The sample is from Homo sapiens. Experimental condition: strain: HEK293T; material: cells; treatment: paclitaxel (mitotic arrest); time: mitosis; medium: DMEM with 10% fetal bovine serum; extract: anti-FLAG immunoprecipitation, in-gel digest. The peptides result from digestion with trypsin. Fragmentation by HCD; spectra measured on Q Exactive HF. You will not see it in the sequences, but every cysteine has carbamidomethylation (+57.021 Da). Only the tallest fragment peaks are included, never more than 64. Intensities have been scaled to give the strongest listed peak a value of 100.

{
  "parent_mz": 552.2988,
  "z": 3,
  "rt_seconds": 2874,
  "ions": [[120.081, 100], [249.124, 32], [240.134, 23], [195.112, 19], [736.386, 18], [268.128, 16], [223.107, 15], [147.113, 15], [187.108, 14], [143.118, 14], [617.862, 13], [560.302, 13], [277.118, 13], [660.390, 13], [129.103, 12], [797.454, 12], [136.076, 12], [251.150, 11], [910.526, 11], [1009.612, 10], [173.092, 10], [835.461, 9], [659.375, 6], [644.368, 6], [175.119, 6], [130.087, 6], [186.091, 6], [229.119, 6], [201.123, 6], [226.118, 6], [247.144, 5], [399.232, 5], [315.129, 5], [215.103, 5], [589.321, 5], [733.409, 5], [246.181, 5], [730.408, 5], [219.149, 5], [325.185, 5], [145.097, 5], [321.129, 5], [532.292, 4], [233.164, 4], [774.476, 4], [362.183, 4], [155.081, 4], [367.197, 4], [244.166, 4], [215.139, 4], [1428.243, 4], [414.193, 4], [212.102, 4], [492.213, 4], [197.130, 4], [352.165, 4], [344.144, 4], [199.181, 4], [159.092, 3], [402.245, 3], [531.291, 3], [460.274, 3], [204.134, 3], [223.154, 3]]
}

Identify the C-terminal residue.
K, lysine.

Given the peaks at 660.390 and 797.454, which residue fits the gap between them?
The difference is 137.064, which corresponds to histidine (H), residue mass 137.059.

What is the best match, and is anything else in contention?
FESGPGAVIHSLLAEK (very strong)

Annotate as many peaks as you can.
- y1, 147.113
- y4, 460.274
- y6, 660.390
- y7, 797.454
- y7++, 399.232
- y8, 910.526
- y9, 1009.612
- y12++, 617.862
- b2, 277.118
- y1-H2O, 129.103
- y1-NH3, 130.087
- a2, 249.124
- internal GPG, 212.102
- internal PGA, 226.118
- internal PGAV, 325.185
- Imm-F, 120.081

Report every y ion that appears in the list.
y1, y4, y6, y7, y8, y9 and y12.